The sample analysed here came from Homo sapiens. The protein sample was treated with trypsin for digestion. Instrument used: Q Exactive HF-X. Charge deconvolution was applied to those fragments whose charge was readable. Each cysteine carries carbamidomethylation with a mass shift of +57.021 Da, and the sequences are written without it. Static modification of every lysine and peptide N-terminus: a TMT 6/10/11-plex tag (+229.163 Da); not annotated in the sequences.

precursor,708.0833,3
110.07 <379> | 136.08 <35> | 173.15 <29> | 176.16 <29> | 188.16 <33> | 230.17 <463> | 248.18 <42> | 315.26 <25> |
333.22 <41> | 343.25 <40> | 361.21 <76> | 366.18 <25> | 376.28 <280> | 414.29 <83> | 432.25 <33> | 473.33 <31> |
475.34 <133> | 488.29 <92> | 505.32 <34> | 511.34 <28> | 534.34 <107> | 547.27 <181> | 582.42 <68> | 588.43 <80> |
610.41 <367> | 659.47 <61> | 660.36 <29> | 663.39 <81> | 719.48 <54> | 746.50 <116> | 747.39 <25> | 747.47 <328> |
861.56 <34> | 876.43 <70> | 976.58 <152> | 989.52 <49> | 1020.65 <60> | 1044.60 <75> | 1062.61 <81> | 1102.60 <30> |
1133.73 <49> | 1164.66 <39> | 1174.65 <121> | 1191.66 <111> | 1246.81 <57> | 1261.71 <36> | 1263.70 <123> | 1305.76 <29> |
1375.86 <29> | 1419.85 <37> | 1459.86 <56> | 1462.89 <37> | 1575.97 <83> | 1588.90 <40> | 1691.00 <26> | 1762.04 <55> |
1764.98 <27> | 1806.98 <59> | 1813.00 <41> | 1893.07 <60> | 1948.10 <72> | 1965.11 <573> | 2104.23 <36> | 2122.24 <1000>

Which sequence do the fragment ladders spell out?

Converting the precursor at m/z 708.0833 (3+) to neutral mass gives 2121.228 Da.

In the y series, reading runs from the C-terminus and begins at water plus a proton (19.018):
y1 376.28: +357.26 = K(+229.16)
y3 534.34: +158.06 = tentatively A + S, or G + T, order unknown
y4 663.39: +129.05 = E
y5 1020.65: +357.26 = K(+229.16)
y6 1133.73: +113.08 = L/I
y7 1246.81: +113.08 = L/I
y8 1375.86: +129.05 = E
y9 1462.89: +87.03 = S
y10 1575.97: +113.08 = L/I
y11 1691.00: +115.03 = D
y12 1762.04: +71.04 = A
MH+ minus the last y ion: 360.20 = M with the terminal +229.16

The b ladder begins at 1.007 (a proton) and is read from the N-terminus:
b1 361.21: +360.20 = M with the terminal +229.16
b2 432.25: +71.04 = A
b3 547.27: +115.02 = D
b4 660.36: +113.09 = L/I
b5 747.39: +87.03 = S
b6 876.43: +129.04 = E
b7 989.52: +113.09 = L/I
b8 1102.60: +113.08 = L/I
b9 1459.86: +357.26 = K(+229.16)
b10 1588.90: +129.04 = E
MH+ minus water minus the last b ion: 515.32 = residues not identified by this step

What the steps support is MADLSELLKE<gap 158.06>K; they leave the rest open. Mass does not tell L from I, so L stands for either.

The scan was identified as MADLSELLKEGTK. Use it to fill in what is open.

The gap of 158.06 is GT, calculated 158.069.
Its calculated mass is 2121.232 Da, and the precursor gives 2121.228.

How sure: 99%
Labelled peaks:
parent	2122.24
intact tag	230.17
y(1)	376.28
b(3)	547.27
y(3)	534.34
y(10)	1575.97
y(4)	663.39
b(1)	361.21
b(6)	876.43
y(5)	1020.65
y(7)	1246.81
b(9)	1459.86
y(12)	1762.04
b(7)	989.52
y(6)	1133.73
a(1)	333.22
b(10)	1588.90
y(9)	1462.89
b(2)	432.25
b(8)	1102.60
b(4)	660.36
y(8)	1375.86
y(11)	1691.00
b(5)	747.39